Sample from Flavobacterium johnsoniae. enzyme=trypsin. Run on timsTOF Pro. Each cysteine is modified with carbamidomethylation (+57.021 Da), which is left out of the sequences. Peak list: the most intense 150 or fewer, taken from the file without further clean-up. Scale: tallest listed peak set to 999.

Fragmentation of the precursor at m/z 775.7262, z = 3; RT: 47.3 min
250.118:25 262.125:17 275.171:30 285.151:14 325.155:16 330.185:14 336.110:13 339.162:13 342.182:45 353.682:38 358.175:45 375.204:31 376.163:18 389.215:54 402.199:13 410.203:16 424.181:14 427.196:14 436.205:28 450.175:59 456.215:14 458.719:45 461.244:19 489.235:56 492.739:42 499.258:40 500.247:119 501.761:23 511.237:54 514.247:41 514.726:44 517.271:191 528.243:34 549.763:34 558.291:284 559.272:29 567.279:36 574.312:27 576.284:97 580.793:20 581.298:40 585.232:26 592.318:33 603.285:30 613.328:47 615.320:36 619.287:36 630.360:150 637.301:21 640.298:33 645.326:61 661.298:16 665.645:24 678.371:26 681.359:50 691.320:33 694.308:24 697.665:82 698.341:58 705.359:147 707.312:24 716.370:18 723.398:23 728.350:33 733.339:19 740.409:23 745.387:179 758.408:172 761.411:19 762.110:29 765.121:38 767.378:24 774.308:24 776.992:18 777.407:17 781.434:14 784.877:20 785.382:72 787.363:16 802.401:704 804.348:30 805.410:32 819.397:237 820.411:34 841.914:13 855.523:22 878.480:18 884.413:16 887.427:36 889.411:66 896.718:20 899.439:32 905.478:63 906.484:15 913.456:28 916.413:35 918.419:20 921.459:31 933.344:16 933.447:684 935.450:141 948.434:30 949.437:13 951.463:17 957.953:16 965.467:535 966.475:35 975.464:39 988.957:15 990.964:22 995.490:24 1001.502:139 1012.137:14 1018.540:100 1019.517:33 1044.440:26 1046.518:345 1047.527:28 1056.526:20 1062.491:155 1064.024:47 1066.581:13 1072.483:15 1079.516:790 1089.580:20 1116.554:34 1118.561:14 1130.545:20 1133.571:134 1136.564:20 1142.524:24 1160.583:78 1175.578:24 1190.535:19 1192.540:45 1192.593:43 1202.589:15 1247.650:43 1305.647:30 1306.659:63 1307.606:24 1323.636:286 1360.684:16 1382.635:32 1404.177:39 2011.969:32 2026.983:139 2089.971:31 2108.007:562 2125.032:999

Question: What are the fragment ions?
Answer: y2+ +QK at 275.171, y3+ +N at 389.215, y4+ +Q at 517.271, y5+ +L at 630.360, y6+ +D at 745.387, y7+ +G at 802.401, y8+ +Y at 965.467, y9+ +N at 1079.516, y10+ +I at 1192.593, y18+ at 2125.032, b5+ at 558.291, b6+ +S at 645.326, b7+ +L at 758.408, b8+ +F at 905.478, b9+ +N at 1019.517, b10+ +N at 1133.571, b12+ +IN at 1360.684, y4-NH3+ at 500.247, y5-NH3+ at 613.328, y6-NH3+ at 728.350, y7-NH3+ at 785.382, y8-NH3+ at 948.434, y9-NH3+ at 1062.491, y10-NH3+ at 1175.578, y18-NH3+ at 2108.007, b9-H2O+ at 1001.502, internal-PPY at 358.175, internal-LFN at 375.204, internal-FNN at 376.163, internal-PPYSLF at 705.359, b8+ isotope at 906.484, y8-NH3+ isotope at 949.437, y8+ isotope at 966.475

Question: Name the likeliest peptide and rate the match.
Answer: VTPPYSLFNNINYGDLQNQK [confident]

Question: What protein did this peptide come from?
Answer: Beta-barrel assembly machine subunit BamA (SAMN05444388_101222, A0A1M5G2H4), residues 645 to 664.

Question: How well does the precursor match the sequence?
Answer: Theoretical m/z = 775.7218, thus error = +5.6 ppm.

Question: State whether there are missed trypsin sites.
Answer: It has none.